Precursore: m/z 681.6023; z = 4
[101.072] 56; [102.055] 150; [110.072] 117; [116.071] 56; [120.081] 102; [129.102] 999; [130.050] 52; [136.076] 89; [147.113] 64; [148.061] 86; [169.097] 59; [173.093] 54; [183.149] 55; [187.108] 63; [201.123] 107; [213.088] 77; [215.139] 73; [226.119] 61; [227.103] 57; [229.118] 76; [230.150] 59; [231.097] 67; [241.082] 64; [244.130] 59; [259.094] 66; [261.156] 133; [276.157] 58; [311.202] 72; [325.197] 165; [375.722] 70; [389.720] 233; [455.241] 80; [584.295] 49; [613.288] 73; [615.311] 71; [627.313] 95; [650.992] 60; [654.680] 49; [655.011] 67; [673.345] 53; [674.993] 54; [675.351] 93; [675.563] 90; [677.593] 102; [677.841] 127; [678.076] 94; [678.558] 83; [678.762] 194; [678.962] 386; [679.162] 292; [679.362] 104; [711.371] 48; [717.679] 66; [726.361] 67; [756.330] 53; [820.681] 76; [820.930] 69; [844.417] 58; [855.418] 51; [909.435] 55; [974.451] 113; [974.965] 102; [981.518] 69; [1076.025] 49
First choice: KVEEEFPDLSKHNNHMAKVLTKE (very likely)
PTMs: none
Elemental formula: C119H191N33O38S
Theoretical neutral mass: 2722.3748 Da
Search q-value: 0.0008
Annotation: immonium E 102.055; immonium H 110.072; immonium F 120.081; y1-H2O 130.050; y1 148.061; y2 276.157; y17^3 654.680; y17^3+i 655.011; y12^2 711.371; b8 974.451; y17^2 981.518

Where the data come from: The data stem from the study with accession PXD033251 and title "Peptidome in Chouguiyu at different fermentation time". Species of origin: Siniperca chuatsi. Conditions of this sample: material: fermented fish (Chouguiyu); treatment: spontaneous fermentation; time: 8 days fermentation; extract: peptide extract (0.01 M HCl, ethanol deproteinised). These are peptides measured without any protease digest. The peptide ions were fragmented by HCD; the mass spectrometer was Q Exactive HF.